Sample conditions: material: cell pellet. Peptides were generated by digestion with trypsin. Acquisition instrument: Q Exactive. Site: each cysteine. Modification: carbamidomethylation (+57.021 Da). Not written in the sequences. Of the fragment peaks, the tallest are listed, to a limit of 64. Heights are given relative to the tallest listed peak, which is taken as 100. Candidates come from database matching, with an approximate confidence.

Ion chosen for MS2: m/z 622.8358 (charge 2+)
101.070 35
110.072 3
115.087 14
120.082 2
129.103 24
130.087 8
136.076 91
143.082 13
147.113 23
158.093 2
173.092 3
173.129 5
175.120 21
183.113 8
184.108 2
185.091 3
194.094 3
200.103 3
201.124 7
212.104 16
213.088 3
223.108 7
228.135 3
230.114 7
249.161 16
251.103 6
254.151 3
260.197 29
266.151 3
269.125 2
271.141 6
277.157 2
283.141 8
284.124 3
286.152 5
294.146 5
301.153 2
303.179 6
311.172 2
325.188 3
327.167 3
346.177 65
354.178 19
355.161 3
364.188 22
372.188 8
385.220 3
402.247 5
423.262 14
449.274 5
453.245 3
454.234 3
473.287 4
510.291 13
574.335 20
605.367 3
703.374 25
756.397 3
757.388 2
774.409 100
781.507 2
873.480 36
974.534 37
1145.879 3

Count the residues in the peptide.
The peptide has 12 residues.

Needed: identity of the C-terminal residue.
That is arginine (R).

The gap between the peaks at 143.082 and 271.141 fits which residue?
The difference is 128.059, which corresponds to glutamine (Q), residue mass 128.059.

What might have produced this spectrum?
AAQTVAETAVQR 0.99

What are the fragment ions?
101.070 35 imm Q
110.072 3 unknown
115.087 14 a2
120.082 2 unknown
129.103 24 unknown
130.087 8 unknown
136.076 91 unknown
143.082 13 b2
147.113 23 unknown
158.093 2 y1-NH3
173.092 3 internal TA
173.129 5 internal TV-CO
175.120 21 y1
183.113 8 internal TV-H2O
184.108 2 unknown
185.091 3 unknown
194.094 3 unknown
200.103 3 internal AQ
201.124 7 internal TV
212.104 16 internal QT-H2O
213.088 3 unknown
223.108 7 unknown
228.135 3 internal VQ
230.114 7 internal QT
249.161 16 unknown
251.103 6 unknown
254.151 3 unknown
260.197 29 unknown
266.151 3 unknown
269.125 2 unknown
271.141 6 b3
277.157 2 unknown
283.141 8 internal AQT-H2O
284.124 3 unknown
286.152 5 y2-NH3
294.146 5 unknown
301.153 2 internal AQT
303.179 6 y2
311.172 2 unknown
325.188 3 unknown
327.167 3 unknown
346.177 65 unknown
354.178 19 b4-H2O
355.161 3 b4-NH3
364.188 22 unknown
372.188 8 b4
385.220 3 y3-NH3
402.247 5 y3
423.262 14 unknown
449.274 5 unknown
453.245 3 b5-H2O
454.234 3 b5-NH3
473.287 4 y4
510.291 13 unknown
574.335 20 y5
605.367 3 unknown
703.374 25 y6
756.397 3 y7-H2O
757.388 2 y7-NH3
774.409 100 y7
781.507 2 unknown
873.480 36 y8
974.534 37 y9
1145.879 3 unknown

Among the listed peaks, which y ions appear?
y1, y2, y3, y4, y5, y6, y7, y8 and y9.

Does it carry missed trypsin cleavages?
Missed sites: 0.